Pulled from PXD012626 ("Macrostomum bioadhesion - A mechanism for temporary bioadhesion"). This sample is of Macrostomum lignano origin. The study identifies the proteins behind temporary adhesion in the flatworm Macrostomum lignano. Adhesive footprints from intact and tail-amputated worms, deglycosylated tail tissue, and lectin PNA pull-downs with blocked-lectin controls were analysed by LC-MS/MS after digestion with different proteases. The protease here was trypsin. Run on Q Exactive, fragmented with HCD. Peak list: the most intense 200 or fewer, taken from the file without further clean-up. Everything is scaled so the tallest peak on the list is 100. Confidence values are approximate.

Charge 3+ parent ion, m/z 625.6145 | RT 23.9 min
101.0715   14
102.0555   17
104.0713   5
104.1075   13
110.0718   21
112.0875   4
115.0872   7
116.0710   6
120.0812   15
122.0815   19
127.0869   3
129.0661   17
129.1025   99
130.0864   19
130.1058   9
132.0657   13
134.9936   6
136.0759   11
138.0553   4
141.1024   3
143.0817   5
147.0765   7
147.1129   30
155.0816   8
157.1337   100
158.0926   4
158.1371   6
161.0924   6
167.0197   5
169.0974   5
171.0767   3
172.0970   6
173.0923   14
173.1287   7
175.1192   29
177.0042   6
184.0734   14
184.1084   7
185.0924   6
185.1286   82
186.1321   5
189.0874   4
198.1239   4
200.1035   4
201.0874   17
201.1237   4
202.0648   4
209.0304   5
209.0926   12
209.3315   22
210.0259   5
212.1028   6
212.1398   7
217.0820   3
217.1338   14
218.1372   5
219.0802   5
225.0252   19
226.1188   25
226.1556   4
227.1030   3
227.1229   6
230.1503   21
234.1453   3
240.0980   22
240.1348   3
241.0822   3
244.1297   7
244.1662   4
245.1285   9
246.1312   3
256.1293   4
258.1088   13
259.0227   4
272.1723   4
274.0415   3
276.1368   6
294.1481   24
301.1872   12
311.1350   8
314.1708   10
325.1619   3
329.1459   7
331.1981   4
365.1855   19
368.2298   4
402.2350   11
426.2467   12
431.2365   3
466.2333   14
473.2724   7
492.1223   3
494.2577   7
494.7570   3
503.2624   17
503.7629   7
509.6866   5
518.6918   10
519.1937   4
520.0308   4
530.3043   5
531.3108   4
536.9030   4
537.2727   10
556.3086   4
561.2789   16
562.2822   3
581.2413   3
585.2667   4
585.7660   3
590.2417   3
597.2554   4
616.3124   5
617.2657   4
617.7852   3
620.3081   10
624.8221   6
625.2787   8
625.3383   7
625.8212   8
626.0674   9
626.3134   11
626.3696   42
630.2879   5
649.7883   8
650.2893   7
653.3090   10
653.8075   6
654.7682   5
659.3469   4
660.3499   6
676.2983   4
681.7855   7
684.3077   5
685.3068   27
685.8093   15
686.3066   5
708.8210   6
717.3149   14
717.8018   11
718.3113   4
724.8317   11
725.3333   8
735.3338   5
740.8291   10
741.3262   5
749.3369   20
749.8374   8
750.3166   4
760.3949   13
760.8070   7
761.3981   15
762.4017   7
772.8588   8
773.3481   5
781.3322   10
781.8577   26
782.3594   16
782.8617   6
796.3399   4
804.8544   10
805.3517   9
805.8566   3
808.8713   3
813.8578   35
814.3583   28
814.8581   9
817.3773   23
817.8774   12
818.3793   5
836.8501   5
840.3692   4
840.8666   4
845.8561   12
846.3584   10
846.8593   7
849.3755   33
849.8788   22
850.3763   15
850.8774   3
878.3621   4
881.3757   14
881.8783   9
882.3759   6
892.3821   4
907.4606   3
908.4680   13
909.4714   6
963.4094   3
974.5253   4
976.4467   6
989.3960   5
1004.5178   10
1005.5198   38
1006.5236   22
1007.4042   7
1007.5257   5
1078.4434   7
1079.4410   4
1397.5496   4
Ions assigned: y(1) (147.1129) | y(2) (294.1481) | y(3) (365.1855) | y(4) (466.2333) | y(5) (537.2727) | y(6) (684.3077) | y(10) 2+ (617.2657) | y(11) 2+ (681.7855) | y(13) 2+ (781.3322) | y(14) 2+ (845.8561) | y(15) 2+ (881.3757) | b(2) (185.1286) | b(3) (314.1708) | y(1)-H2O (129.1025) | y(1)-NH3 (130.0864) | y(2)-CH4SO (230.1503) | y(2)-H2O (276.1368) | y(3)-CH4SO (301.1872) | y(4)-CH4SO (402.2350) | y(5)-CH4SO (473.2724) | y(6)-CH4SO (620.3081) | y(7)-CH4SO (735.3338) | y(10)-CH4SO 2+ (585.2667) | y(11)-CH4SO 2+ (649.7883) | y(13)-CH4SO 2+ (749.3369) | y(14)-CH4SO 2+ (813.8578) | y(14)-H2O 2+ (836.8501) | y(15)-CH4SO 2+ (849.3755) | a(2) (157.1337) | internal ATA-H2O (226.1188) | internal ATA (244.1297) | internal AEQ-H2O (311.1350) | internal AEQ (329.1459) | Q immonium (101.0715) | E immonium (102.0555) | R-NH3 immonium (112.0875) | Y immonium (136.0759) | y(1)-H2O 13C (130.1058) | a(2) 13C (158.1371) | b(2) 13C (186.1321) | internal ATA-H2O 13C (227.1229) | y(10)-CH4SO 2+ 13C (585.7660) | y(11)-CH4SO 2+ 13C (650.2893) | y(13)-CH4SO 2+ 13C (749.8374) | y(14)-CH4SO 2+ 13C (814.3583) | y(14)-CH4SO 2+ 13C2 (814.8581) | y(14) 2+ 13C (846.3584) | y(14) 2+ 13C2 (846.8593) | y(15)-CH4SO 2+ 13C (849.8788) | y(15)-CH4SO 2+ 13C2 (850.3763) | y(15)-CH4SO 2+ 13C3 (850.8774) | y(15) 2+ 13C (881.8783) | y(15) 2+ 13C2 (882.3759)
Match: LAEQAERYDDM[Oxidation]ATAM[Oxidation]K, probability 0.99
Modifications: oxidation on M11 and oxidation on M15
Chemical formula: C76H123N21O30S2
Calculated mass: 1873.8186 Da
Mass error: +1.6 ppm
Bond coverage: 11 of 15